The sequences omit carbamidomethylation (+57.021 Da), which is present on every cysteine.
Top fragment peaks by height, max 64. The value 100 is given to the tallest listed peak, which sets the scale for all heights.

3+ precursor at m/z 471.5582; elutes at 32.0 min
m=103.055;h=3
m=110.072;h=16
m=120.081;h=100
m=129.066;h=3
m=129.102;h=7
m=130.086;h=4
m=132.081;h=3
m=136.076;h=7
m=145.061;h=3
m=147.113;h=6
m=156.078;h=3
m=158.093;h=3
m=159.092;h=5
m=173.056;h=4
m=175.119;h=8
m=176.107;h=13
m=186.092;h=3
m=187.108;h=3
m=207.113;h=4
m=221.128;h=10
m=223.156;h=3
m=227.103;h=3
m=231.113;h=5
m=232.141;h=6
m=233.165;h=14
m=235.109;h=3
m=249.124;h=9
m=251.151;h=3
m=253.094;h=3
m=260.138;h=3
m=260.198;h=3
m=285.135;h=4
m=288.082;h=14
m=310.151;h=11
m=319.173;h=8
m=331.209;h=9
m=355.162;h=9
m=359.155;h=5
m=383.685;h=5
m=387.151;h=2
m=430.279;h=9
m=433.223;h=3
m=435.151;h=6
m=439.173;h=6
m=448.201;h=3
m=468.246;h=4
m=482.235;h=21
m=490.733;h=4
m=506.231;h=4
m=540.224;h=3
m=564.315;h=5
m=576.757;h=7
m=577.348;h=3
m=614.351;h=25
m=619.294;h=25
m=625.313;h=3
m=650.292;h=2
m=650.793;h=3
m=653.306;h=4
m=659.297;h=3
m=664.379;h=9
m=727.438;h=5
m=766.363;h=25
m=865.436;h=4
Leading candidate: IFGDDVFHYSGR
How sure: 0.99
Next best: none close
Modifications: none
Formula: C65H89N17O19
Error: +0.5 ppm
Share of listed intensity explained: 61%
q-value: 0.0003
Measured neutral mass: 1411.653 Da
Residues whose order the peaks leave open: G3-D4
Peak identities: 120.081 = F immonium, 619.294 = y5, 766.363 = y6, 482.235 = y4, 110.072 = H immonium, 233.165 = a2, 288.082 = int. GDD, 310.151 = y5^2, 175.119 = y1, 319.173 = y3, 136.076 = Y immonium, 576.757 = y10^2, 435.151 = int. FGDD, 232.141 = y2, 383.685 = y6^2, 490.733 = y8^2, 285.135 = int. FH, 173.056 = int. GD, 865.436 = y7, 448.201 = int. FHY, 650.793 = y11^2 iso1, 145.061 = int. SG, 433.223 = y7^2, 158.093 = y1-NH3, 387.151 = int. GDDV, 650.292 = y11^2

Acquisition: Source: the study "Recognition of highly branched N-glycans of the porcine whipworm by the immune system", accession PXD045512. Sample source (organism): Trichuris suis. For digestion, trypsin was used. Instrument of acquisition: Q Exactive.